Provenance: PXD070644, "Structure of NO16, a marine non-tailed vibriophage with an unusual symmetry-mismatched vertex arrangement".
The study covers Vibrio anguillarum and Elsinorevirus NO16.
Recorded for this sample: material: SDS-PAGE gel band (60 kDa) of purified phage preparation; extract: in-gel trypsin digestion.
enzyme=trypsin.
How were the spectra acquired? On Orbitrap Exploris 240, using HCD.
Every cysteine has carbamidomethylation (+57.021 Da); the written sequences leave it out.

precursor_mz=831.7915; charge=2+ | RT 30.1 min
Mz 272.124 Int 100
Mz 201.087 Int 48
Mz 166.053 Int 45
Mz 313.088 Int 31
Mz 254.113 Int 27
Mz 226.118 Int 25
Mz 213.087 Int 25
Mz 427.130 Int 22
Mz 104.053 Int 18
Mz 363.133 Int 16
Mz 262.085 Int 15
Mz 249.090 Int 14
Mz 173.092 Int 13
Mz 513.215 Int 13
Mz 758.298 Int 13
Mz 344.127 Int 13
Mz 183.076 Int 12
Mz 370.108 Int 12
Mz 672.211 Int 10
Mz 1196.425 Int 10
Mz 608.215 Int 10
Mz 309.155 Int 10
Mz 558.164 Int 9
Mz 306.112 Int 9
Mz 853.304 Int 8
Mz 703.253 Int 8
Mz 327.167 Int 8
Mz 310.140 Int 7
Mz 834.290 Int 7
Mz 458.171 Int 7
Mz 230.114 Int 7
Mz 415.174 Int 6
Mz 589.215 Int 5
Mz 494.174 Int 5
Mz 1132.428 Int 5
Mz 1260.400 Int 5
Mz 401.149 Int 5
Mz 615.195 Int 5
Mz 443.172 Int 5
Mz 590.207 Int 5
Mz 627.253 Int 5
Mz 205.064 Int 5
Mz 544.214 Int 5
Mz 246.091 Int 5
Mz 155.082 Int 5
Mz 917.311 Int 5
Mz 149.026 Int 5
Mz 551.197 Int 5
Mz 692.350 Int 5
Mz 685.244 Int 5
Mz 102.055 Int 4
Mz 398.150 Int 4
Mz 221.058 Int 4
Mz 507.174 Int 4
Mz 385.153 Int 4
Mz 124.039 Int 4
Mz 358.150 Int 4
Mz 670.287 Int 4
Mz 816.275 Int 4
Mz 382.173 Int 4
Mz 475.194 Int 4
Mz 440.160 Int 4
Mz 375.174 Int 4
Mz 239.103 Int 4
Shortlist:
#1 EAAMPDMGGMGGMGGM(+15.99)M(+15.99), probability 99%
Calculated monoisotopic mass: 1661.5686 Da | Precursor mass error: -0.1 ppm | Intensity explained: 72% | Cleavages seen: 11 of 16 | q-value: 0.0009 | From protein: Chaperonin GroEL (groL, A0ABD4KMS5) | Species: Vibrio anguillarum | Neutral mass: 1661.568 Da
Fragment assignments: 102.06 (a1), 104.05 (imm M), 166.05 (y1), 173.09 (a2), 183.08 (b2-H2O), 201.09 (b2), 205.06 (int GM(+15.99)), 213.09 (int PD), 246.09 (int MGG), 249.09 (y2-CH4SO), 254.11 (b3-H2O), 262.09 (int GGM(+15.99)), 272.12 (b3), 306.11 (y3-CH4SO), 313.09 (y2), 344.13 (int MPD), 363.13 (y4-CH4SO), 370.11 (y3), 385.15 (b4-H2O), 401.15 (int PDMG), 427.13 (y4), 458.17 (int PDMGG), 494.17 (y5-CH4SO), 551.20 (y6-CH4SO), 558.16 (y5), 608.22 (y7-CH4SO), 615.20 (y6), 672.21 (y7), 853.30 (y10-CH4SO), 917.31 (y10), 1196.43 (y13-CH4SO), 1260.40 (y13)